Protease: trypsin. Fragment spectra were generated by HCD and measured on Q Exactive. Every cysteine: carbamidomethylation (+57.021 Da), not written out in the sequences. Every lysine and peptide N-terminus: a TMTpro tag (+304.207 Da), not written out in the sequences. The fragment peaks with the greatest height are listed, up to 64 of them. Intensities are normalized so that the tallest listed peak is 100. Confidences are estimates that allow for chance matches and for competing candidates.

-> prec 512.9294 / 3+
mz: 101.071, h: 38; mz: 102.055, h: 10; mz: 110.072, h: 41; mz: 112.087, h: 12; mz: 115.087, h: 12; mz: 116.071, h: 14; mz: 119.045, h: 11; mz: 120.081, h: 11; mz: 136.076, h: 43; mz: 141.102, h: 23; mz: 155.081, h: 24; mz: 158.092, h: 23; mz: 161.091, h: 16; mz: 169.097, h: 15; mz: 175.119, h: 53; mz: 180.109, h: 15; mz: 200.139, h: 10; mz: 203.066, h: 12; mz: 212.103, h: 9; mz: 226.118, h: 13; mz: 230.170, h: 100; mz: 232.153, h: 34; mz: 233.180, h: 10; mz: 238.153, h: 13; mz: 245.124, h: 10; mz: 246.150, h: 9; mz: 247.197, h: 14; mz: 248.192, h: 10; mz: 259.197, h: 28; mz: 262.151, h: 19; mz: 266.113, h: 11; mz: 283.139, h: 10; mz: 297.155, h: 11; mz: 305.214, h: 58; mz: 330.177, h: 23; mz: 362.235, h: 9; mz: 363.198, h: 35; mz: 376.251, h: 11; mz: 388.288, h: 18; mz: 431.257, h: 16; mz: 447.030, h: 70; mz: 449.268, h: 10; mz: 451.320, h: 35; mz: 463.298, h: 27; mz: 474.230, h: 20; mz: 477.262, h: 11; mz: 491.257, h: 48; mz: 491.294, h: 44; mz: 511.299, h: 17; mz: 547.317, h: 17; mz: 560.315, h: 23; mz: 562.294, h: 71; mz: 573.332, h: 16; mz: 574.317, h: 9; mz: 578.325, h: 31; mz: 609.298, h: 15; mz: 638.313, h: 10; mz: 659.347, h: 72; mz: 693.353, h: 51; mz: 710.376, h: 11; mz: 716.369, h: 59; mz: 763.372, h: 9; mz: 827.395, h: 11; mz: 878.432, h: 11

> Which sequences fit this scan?
- WSDQGPAQTSR: confident

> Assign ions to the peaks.
y1 = 175.119, y2 = 262.151, y3 = 363.198, y4 = 491.257, y5 = 562.294, y6 = 659.347, y6++ = 330.177, y7 = 716.369, b1 = 491.294, b2 = 578.325, b3 = 693.353, b5 = 878.432, y1-NH3 = 158.092, y2-NH3 = 245.124, y4-NH3 = 474.230, y8-NH3 = 827.395, b2-H2O = 560.315, a1 = 463.298, int PA-CO = 141.102, int GP = 155.081, int PA = 169.097, int SD = 203.066, int GPA = 226.118, int QGP = 283.139, int PAQ = 297.155, Q immonium = 101.071, R-NH3 immonium = 112.087, intact tag = 305.214

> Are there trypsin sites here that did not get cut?
The peptide contains none.

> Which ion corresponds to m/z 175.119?
The ion y1 gives the peak at m/z 175.119; it corresponds to the last residue (R), charge 1+.

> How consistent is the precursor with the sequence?
Computed m/z 512.9290, giving +0.7 ppm error.

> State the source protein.
182 kDa tankyrase-1-binding protein (TNKS1BP1, Q9C0C2), residues 1532 to 1542.